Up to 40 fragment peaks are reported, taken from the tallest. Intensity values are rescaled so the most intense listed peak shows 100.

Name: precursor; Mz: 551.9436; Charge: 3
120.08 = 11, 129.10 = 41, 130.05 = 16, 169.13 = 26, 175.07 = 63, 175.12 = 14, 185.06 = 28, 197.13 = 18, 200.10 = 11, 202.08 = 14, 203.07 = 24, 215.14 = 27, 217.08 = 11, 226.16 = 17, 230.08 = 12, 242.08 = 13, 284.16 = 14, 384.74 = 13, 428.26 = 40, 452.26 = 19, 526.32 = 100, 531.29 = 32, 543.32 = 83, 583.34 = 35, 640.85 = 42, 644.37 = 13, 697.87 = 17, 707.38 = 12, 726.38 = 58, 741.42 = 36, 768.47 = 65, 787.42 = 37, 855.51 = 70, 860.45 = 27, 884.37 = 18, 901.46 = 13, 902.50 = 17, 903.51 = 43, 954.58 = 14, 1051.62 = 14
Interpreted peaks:
175.12  y1 +R
543.32  y5
768.47  y7 +PK
384.74  y7(2+)
855.51  y8 +S
428.26  y8(2+)
954.58  y9 +V
1051.62  y10 +P
526.32  y10(2+)
583.34  y11(2+) +N
640.85  y12(2+) +D
697.87  y13(2+) +N
726.38  y14(2+) +G
203.07  b2 +DS
185.06  b2-H2O
242.08  b3-H2O
175.07  a2
169.13  internal PV-CO
197.13  internal PV
202.08  internal ND-CO
215.14  internal TL
226.16  internal PK
230.08  internal ND
284.16  internal PVS
Suggested sequence: DSGNDNPVSPKPGTLR
Chance of being right: 0.99
Modifications: none
Calculated mass: 1652.8118 Da
Explained intensity: 70%
Residues the ladder does not order: D1-S2, P10-K11, P12-L15

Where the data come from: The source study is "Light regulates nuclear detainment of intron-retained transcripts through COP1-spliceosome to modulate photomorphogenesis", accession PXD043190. The specimen is from Arabidopsis thaliana. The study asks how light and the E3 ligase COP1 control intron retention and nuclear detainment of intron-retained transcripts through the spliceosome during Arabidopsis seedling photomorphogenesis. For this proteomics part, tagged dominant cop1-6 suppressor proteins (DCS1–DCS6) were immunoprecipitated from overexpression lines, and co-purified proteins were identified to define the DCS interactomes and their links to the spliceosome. Protease for the digest: trypsin. The instrument was Orbitrap Fusion, and the fragmentation method was HCD.